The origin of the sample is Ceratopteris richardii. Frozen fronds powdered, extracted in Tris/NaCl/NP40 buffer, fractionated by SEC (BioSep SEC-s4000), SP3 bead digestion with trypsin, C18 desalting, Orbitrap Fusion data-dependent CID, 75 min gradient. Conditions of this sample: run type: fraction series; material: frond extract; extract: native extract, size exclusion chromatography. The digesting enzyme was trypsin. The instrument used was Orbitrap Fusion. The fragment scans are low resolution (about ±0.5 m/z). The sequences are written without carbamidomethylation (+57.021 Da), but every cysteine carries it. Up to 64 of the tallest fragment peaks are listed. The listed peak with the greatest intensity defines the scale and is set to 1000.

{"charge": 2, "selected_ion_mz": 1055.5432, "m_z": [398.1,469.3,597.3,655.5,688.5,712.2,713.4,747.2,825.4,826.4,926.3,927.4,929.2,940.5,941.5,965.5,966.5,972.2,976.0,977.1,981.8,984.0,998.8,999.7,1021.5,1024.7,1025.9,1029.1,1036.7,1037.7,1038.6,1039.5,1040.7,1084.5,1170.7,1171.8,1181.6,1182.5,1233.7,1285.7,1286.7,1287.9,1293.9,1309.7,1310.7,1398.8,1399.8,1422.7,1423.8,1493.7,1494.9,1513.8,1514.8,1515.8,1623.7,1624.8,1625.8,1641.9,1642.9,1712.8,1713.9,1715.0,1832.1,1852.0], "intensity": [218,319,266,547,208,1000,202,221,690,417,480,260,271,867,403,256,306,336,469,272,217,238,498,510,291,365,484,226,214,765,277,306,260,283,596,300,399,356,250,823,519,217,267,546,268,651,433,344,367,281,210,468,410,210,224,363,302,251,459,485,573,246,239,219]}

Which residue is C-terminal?
K = lysine.

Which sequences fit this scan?
* [Acetyl]-AFHAQDIDLQQLAEEVIK, 99%

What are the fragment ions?
398.1 is b(3), 469.3 is b(4), 597.3 is b(5), 655.5 is b(11)++, 688.5 is y(6), 712.2 is b(6), 713.4 is b(6) isotope, 825.4 is b(7), 826.4 is b(7) isotope, 940.5 is b(8), 941.5 is b(8) isotope, 1170.7 is y(10), 1171.8 is y(10) isotope, 1181.6 is b(10), 1182.5 is b(10) isotope, 1285.7 is y(11), 1286.7 is y(11) isotope, 1309.7 is b(11), 1310.7 is b(11) isotope, 1398.8 is y(12), 1399.8 is y(12) isotope, 1422.7 is b(12), 1423.8 is b(12) isotope, 1493.7 is b(13), 1494.9 is b(13) isotope, 1513.8 is y(13), 1514.8 is y(13) isotope, 1641.9 is y(14), 1712.8 is y(15), 1713.9 is y(15) isotope